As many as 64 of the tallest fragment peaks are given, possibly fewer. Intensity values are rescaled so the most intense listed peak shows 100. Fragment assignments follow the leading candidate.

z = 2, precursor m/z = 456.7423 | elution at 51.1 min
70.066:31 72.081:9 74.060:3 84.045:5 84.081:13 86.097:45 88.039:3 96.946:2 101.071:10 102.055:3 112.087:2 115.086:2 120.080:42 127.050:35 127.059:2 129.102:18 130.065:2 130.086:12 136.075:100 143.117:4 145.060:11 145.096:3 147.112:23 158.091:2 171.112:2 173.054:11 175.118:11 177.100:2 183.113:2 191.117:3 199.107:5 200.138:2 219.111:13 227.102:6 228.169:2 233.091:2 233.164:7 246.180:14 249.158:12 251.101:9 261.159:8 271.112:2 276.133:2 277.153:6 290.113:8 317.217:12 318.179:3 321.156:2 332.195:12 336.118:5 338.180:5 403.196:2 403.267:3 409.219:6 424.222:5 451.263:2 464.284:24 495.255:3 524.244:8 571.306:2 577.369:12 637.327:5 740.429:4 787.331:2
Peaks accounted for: 147.112 y1, 246.180 y2, 317.217 y3, 464.284 y4, 577.369 y5, 740.429 y6, 173.054 b2, 336.118 b3, 129.102 y1-H2O, 130.086 y1-NH3, 228.169 y2-H2O, 145.060 a2, 143.117 AV-CO internal, 171.112 AV internal, 191.117 FA-CO internal, 219.111 FA internal, 233.164 LF-CO internal, 249.158 YL-CO internal, 261.159 LF internal, 277.153 YL internal, 318.179 FAV internal, 332.195 LFA internal, 424.222 YLF internal, 495.255 YLFA internal, 72.081 Imm-V, 84.081 Imm-K-NH3, 86.097 Imm-L/I, 88.039 Imm-D, 120.080 Imm-F, 136.075 Imm-Y
Rank 1: GDYLFAVK (99%)
Modifications: none
Formula: C44H65N9O12
Theoretical neutral mass: 911.4753 Da
Precursor error: -5.7 ppm
Matched intensity: 70%
Bonds covered: 6 of 7
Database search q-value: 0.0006
Source protein: Glycine--tRNA ligase beta subunit (glyS, A0A0K2GG37)
Residues: 143-150
Taxon: Nitrospira moscoviensis
Measured neutral mass: 911.470 Da
Order not fixed by the main ion series: G1-D2

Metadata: The sample comes from Nitrospira moscoviensis. Experimental condition: run type: fraction series; strain: M-1; genome: NZ_CP011801.1; material: cells; medium: NOB mineral salts medium with nitrite; setting: membrane bioreactor, steady state; extract: soluble protein fraction, high pH reversed-phase fractionated; fraction: high pH fraction 3. Proteolytic enzyme: trypsin. Instrument of acquisition: Q Exactive.